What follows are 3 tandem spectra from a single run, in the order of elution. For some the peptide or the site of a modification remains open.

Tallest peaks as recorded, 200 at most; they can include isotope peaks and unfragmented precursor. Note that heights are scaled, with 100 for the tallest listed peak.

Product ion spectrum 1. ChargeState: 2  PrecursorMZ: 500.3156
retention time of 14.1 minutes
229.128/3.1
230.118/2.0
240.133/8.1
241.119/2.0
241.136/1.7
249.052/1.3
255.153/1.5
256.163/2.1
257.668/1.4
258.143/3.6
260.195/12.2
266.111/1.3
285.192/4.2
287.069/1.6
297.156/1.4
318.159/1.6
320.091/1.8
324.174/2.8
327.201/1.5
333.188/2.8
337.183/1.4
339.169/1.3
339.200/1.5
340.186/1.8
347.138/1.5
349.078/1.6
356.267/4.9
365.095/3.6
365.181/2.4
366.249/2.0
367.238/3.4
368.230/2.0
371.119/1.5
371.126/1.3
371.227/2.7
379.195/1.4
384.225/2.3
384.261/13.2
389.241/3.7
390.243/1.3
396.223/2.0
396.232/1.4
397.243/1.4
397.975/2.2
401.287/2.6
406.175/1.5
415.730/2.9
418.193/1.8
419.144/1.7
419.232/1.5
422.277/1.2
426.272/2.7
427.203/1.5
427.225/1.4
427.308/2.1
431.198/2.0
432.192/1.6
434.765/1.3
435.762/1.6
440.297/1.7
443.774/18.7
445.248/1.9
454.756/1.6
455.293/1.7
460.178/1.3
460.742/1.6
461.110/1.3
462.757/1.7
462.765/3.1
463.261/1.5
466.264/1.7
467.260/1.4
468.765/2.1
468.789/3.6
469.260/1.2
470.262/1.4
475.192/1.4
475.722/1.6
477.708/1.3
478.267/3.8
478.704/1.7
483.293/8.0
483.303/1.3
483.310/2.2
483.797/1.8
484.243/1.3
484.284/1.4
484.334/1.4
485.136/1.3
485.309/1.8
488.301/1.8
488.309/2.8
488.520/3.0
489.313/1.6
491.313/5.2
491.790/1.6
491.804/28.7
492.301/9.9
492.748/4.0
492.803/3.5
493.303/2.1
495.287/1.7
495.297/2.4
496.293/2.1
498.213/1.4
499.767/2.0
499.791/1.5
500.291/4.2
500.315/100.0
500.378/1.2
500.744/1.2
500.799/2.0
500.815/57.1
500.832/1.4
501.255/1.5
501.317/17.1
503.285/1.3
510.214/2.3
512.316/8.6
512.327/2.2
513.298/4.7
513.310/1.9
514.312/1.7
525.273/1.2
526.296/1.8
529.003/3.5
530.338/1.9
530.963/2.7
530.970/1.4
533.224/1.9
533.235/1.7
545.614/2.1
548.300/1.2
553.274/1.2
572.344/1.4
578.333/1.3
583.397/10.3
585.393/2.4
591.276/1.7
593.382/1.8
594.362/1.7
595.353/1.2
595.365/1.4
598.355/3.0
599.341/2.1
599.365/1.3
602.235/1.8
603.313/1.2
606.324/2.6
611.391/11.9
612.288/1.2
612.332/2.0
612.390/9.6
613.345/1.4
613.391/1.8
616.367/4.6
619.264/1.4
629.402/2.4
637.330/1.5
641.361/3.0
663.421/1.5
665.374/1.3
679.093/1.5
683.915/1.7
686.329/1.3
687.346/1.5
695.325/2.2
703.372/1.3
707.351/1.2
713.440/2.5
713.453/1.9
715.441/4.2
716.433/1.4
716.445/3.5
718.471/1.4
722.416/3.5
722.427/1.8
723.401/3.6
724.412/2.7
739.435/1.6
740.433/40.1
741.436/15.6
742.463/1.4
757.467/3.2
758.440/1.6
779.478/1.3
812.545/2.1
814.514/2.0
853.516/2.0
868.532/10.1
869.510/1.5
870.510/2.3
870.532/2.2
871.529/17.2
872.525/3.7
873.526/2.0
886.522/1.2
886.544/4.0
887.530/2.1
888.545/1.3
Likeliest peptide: KGVVQVEKI
How sure: firm
Not ruled out: n/a
Chemical formula: C45H82N12O13 | Monoisotopic mass: 998.6124 Da | Mass error: +4.2 ppm | Bond coverage: 8 of 8 | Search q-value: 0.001 | Protein's organism: Mus musculus
Matched peaks: 500.315 = prec^2, 740.433 = b7, 491.804 = prec-17^2, 871.529 = y8, 741.436 = b7 iso1, 384.261 = b4, 260.195 = y2, 611.391 = b6, 583.397 = a6, 868.532 = b8, 492.301 = prec-17^2 iso1, 612.390 = b6 iso1, 512.316 = b5, 240.133 = EK-18 internal, 491.313 = prec-18^2, 356.267 = a4, 616.367 = y5, 285.192 = b3, 715.441 = y6, 872.525 = y8 iso1, 389.241 = y3, 723.401 = b7-17, 258.143 = EK internal, 492.803 = prec-17^2 iso2, 716.445 = y6 iso1, 722.416 = b7-18, 367.238 = b4-17, 598.355 = y5-18, 488.309 = y4, 426.272 = VVQV internal, 371.227 = y3-18, 495.297 = b5-17, 384.225 = GVVQ internal, 599.341 = y5-17, 493.303 = prec-17^2 iso3, 853.516 = y8-18, 366.249 = b4-18, 814.514 = y7, 873.526 = y8 iso2, 593.382 = b6-18, 613.391 = b6 iso2, 594.362 = b6-17, 241.136 = EK-18 internal iso1, 489.313 = y4 iso1, 327.201 = VVQ internal, 595.365 = b6-17 iso1, 434.765 = b8^2, 390.243 = y3 iso1

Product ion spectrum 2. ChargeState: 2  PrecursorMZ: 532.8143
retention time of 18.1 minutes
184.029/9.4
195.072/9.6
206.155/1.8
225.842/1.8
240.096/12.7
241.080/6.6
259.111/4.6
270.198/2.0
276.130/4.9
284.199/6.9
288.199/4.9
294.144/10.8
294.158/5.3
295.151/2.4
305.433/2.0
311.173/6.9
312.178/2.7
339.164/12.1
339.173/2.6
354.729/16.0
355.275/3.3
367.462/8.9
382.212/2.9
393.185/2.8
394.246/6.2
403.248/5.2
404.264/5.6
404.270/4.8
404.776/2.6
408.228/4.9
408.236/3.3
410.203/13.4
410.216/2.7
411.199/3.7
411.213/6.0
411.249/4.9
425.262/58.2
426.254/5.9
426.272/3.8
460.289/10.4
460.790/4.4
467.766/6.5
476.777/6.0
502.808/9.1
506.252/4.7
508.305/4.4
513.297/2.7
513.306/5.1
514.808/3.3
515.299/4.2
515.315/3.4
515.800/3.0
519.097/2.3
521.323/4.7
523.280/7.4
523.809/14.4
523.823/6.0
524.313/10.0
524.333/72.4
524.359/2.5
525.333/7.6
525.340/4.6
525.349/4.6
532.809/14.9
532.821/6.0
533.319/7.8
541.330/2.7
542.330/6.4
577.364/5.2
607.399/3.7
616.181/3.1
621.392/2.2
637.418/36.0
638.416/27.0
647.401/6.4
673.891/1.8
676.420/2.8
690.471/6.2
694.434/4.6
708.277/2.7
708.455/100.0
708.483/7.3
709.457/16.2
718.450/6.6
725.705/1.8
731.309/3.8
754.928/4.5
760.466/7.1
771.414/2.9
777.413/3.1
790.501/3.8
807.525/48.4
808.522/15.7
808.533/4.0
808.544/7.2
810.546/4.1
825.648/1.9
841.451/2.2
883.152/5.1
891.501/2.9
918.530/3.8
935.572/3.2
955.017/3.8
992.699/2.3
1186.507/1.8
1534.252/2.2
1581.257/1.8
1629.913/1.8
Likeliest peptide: EQVALVHRL
How sure: firm
Not ruled out: n/a
Chemical formula: C47H81N15O13 | Monoisotopic mass: 1063.6138 Da | Mass error: +0.2 ppm | Bond coverage: 7 of 8 | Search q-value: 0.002 | Protein's organism: Mus musculus
Matched peaks: 708.455 = y6, 524.333 = y4, 425.262 = y3, 807.525 = y7, 637.418 = y5, 638.416 = y5 iso1, 709.457 = y6 iso1, 354.729 = y6^2, 808.522 = y7 iso1, 523.809 = prec-18^2, 410.203 = b4-18, 240.096 = b2-18, 339.164 = b3-18, 524.313 = prec-18^2 iso1, 525.333 = y4 iso1, 523.280 = b5-18, 284.199 = VAL internal, 241.080 = b2-17, 404.264 = y7^2, 288.199 = y2, 525.340 = y4 iso1, 808.533 = y7 iso1, 790.501 = y7-17, 408.236 = y3-17, 935.572 = y8, 777.413 = b7

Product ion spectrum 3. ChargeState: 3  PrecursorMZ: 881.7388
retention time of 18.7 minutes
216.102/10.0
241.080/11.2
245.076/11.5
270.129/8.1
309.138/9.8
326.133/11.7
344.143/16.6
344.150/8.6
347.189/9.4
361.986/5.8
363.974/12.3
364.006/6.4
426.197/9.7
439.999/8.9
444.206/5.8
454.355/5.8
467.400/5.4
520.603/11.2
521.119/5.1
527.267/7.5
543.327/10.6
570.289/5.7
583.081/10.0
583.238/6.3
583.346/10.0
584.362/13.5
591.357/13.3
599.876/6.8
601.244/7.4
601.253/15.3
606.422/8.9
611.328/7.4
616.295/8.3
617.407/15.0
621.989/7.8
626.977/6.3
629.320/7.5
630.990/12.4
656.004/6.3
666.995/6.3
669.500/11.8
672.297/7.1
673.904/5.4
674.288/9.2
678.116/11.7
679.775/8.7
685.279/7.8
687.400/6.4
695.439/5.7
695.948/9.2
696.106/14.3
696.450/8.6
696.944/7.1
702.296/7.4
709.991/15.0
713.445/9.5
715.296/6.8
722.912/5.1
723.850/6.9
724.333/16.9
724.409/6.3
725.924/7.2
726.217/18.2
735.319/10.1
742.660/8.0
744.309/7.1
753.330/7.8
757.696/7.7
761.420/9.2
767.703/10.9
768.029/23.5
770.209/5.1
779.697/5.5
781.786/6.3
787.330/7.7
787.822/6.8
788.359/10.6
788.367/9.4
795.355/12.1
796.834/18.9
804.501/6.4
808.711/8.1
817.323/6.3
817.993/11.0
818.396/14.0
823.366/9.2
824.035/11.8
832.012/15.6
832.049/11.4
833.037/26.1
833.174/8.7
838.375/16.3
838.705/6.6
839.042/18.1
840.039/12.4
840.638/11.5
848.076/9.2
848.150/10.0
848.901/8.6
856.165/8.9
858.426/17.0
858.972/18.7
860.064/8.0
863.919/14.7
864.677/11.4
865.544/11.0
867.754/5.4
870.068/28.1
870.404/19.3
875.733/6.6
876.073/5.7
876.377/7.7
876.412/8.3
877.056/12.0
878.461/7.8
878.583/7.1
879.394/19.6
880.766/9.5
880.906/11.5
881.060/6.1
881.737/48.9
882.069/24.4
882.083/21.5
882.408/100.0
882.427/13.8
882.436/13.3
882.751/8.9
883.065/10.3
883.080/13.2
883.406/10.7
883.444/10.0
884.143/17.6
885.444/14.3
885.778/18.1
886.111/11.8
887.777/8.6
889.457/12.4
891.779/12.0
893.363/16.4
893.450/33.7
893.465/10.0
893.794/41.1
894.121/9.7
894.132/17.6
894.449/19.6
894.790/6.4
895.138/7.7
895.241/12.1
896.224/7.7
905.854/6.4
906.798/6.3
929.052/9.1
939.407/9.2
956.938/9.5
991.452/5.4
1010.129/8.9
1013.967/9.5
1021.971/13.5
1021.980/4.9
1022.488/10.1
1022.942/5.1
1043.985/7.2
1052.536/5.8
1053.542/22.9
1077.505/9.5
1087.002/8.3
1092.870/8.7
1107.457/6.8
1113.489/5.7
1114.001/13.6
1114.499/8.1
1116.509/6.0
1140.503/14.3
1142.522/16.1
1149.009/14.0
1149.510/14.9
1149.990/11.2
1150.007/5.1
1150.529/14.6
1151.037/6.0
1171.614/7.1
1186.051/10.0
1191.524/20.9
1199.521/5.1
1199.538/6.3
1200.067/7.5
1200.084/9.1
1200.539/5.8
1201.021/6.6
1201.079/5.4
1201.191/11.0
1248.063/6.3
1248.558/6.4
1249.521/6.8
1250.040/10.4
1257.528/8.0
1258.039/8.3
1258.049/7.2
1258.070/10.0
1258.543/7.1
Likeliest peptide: EDVQETDTSQKDQSPASHEIATNL
How sure: tentative
Not ruled out: n/a
Matched peaks: 881.737 = prec^3, 882.069 = prec^3 iso1, 344.143 = b3, 601.253 = b5, 1149.510 = b21^2 iso1, 1150.529 = y21^2, 1140.503 = b21-17^2, 1149.009 = b21^2, 1021.971 = y19^2, 326.133 = b3-18, 245.076 = b2, 1077.505 = y20-18^2, 347.189 = y3, 1200.084 = y22^2, 679.775 = b12-18^2, 876.412 = prec-18^3 iso2, 787.330 = b14-18^2, 702.296 = b6, 744.309 = b13-17^2, 875.733 = prec-18^3, 1248.558 = b23-17^2 iso1, 583.238 = b5-18, 817.323 = b7, 1199.538 = b22^2, 1248.063 = b23-17^2, 1151.037 = y21^2 iso1, 1052.536 = y10, 570.289 = y11^2, 876.073 = prec-18^3 iso1, 1113.489 = b20^2, 1150.007 = b21^2 iso2

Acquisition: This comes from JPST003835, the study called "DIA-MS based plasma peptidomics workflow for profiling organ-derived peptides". The sample derives from Mus musculus. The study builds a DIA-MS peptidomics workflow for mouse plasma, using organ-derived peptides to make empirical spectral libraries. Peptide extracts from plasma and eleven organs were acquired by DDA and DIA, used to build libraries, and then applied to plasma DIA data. Conditions of this sample: material: plasma; extract: endogenous peptide extract. The analysis was done without digesting the sample with a protease. MS used: timsTOF HT.